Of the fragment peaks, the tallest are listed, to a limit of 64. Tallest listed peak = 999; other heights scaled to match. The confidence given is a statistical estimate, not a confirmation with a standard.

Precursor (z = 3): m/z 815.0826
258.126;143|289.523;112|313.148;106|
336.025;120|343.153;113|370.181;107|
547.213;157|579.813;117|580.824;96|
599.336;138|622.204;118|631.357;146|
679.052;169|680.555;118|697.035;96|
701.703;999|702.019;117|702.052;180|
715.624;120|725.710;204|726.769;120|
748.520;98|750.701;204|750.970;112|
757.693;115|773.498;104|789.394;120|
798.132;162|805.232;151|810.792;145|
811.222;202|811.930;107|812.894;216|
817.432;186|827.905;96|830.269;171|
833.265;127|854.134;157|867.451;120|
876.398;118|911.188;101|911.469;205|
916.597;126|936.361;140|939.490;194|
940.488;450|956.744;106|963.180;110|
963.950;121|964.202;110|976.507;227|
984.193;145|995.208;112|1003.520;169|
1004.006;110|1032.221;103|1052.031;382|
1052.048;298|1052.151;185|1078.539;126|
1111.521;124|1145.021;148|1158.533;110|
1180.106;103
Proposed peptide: (-17.03)-QTGAPQGSLGEYLFERLTLKHD
Match probability: 60%
Measured neutral mass: 2442.226 Da
Peak annotations:
y9 2+	579.813
y14 2+	867.451
y16 2+	939.490
y17 2+	1003.520
y18 2+	1052.048
b20-NH3 2+	1078.539

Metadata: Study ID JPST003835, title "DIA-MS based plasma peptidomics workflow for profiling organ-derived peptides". Material from Mus musculus was analysed. Recorded for this sample: material: plasma; extract: endogenous peptide extract. Proteolytic digestion was not part of the sample preparation. The spectra were recorded on timsTOF HT.